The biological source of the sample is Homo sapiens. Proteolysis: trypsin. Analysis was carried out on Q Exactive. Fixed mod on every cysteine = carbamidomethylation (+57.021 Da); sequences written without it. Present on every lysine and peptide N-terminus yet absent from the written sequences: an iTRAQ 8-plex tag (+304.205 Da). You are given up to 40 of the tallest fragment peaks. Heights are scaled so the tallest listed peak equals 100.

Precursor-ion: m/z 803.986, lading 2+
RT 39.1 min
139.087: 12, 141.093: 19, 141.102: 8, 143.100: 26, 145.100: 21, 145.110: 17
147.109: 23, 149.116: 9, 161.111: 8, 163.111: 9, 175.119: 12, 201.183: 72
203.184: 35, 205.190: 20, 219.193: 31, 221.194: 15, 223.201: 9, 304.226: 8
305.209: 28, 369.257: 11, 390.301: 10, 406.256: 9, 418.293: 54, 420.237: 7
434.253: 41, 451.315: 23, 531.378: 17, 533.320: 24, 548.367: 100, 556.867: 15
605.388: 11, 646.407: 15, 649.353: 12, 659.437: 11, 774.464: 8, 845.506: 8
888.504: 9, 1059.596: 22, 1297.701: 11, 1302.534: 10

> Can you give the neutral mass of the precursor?
1605.957 Da, which is the difference m/z − 1.00728 multiplied by 2.

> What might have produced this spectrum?
ILQEGVDPK (0.99)

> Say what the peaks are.
451.315  y1 +K
548.367  y2 +P
418.293  b1 +I
531.378  b2 +L
659.437  b3 +Q
845.506  b5 +EG
1059.596  b7 +VD
390.301  a1
305.209  tag ion